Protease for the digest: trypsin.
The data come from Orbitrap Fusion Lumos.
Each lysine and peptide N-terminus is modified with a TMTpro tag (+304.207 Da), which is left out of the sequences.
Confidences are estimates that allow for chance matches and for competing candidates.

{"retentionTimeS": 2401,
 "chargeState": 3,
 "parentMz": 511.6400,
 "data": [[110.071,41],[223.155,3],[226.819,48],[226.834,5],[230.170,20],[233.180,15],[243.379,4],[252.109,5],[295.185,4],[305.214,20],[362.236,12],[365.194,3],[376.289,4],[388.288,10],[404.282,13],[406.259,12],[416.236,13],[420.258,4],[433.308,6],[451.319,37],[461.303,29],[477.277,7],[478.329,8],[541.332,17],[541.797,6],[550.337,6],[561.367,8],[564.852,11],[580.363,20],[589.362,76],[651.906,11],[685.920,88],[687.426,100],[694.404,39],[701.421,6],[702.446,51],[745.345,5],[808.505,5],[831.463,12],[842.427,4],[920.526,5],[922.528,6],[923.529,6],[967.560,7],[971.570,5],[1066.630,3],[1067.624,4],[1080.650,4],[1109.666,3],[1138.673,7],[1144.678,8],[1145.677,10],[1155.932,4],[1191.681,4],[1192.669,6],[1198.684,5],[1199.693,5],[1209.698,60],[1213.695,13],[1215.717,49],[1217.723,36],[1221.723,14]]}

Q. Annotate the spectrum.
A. y1+ +K (451.319); y2+ +E (580.363); y3+ +N (694.404); y4+ +H (831.463); y4++ (416.236); b1+ +G (362.236); b2+ +V (461.303); b3+ +Q (589.362); b4+ +L (702.446); b5++ +H (420.258); b6++ +N (477.277); b7++ +E (541.797); a2+ (433.308); a3+ (561.367); LHN internal (365.194); imm(H) (110.071); tag ion (305.214)

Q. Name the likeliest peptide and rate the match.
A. GVQLHNEK
Conf.: 99%

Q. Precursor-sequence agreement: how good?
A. Computed m/z 511.6395, giving +0.9 ppm error.

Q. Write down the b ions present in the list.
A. b1, b2, b3, b4, b5, b6 and b7.